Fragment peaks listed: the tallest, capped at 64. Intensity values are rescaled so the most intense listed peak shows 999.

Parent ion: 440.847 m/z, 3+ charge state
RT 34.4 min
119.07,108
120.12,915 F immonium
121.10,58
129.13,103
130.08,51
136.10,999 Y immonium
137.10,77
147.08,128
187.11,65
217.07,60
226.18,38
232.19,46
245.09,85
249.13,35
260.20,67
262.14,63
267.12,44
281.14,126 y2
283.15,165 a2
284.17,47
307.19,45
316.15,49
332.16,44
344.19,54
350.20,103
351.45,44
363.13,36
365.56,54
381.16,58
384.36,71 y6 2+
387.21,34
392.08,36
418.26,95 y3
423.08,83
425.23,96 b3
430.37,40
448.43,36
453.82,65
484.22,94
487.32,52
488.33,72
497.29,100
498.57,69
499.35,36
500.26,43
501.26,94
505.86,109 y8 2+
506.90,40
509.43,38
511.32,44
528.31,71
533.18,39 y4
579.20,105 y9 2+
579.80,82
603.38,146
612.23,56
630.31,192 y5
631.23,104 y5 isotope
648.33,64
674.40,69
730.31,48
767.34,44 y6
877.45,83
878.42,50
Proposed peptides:
1. YFNEHPDHFD (secure)
Formula: C61H73N15O19; Calculated mass: 1319.5207 Da; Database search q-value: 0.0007; Source protein: Fructose-bisphosphate aldolase (Ccel_2222, B8I4R0); Residues: 272-281; Measured neutral mass: 1319.519 Da; Peptide ends: one end was not made by the enzyme; Order not fixed by the main ion series: F9-D10

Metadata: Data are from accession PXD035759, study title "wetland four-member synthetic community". Recorded for this sample: organism: Ruminiclostridium cellulolyticum + Desulfovibrio vulgaris + Methanospirillum hungatei + Methanosaeta concilii; strain: H10 + Hildenborough + JF-1 + GP6; material: cells (quad-culture cell pellet); medium: modified VM medium with 10 g/L cellulose. The enzyme used for digestion was trypsin. The instrument in this experiment was LTQ Orbitrap Elite; ions were fragmented by HCD. Fragments were measured at unit resolution, so match them within 0.5 m/z.